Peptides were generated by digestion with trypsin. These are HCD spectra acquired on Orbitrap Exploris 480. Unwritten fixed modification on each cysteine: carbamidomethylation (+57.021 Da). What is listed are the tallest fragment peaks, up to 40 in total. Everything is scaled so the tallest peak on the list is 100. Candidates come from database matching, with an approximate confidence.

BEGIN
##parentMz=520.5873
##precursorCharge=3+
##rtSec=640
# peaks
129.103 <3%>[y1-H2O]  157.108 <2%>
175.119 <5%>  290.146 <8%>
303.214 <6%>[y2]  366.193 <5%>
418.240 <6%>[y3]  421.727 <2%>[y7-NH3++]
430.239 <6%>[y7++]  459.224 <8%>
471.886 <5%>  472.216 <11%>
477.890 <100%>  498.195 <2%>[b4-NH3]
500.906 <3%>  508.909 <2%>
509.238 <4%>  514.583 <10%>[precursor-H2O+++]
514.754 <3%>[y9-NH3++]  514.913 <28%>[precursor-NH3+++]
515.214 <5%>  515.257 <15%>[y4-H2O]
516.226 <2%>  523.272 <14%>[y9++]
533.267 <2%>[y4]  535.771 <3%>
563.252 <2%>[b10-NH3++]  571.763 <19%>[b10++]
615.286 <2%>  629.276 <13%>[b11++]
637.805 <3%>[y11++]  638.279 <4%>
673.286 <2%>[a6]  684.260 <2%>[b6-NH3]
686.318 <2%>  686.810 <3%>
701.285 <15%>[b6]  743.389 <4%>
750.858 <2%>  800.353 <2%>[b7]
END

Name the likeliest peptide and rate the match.
RENDGEVARDDRK
Match confidence: 0.99